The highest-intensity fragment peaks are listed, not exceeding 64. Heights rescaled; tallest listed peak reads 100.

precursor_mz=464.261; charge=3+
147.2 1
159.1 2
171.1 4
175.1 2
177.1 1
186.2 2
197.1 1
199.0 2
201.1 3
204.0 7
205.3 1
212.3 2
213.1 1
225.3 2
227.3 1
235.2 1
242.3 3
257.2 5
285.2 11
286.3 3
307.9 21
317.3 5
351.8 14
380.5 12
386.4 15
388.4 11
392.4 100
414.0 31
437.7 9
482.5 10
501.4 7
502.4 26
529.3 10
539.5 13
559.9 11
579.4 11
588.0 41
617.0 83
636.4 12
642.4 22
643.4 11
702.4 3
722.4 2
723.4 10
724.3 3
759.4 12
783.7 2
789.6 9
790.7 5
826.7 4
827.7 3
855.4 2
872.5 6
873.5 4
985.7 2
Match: ESPNHPDLLLKK
Estimated confidence: near certain
Elemental formula: C62H103N17O19; Intensity explained: 47%; Bond coverage: 8 of 11; Source protein: Stabilizer of axonemal microtubules 4 (Saxo4, Q148A4); Residues: 186-197; Observed mass: 1389.761 Da
Peak annotations: y10(3+) (392.4), y10(2+) (588.0), y7(2+) (414.0), b9(2+) (502.4), y5(2+) (307.9), y9(2+) (539.5), y3 (388.4), y8(2+) (482.5), y4 (501.4), b8-18 (872.5), y2-18 (257.2), b8-18 iso1 (873.5), y7 (826.7), y1 (147.2)

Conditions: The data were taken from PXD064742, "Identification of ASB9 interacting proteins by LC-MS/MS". Species sampled: Mus musculus. Protein cleavage by trypsin. Acquisition instrument: LTQ Orbitrap Velos. MS2 resolution: low (0.5 m/z tolerance).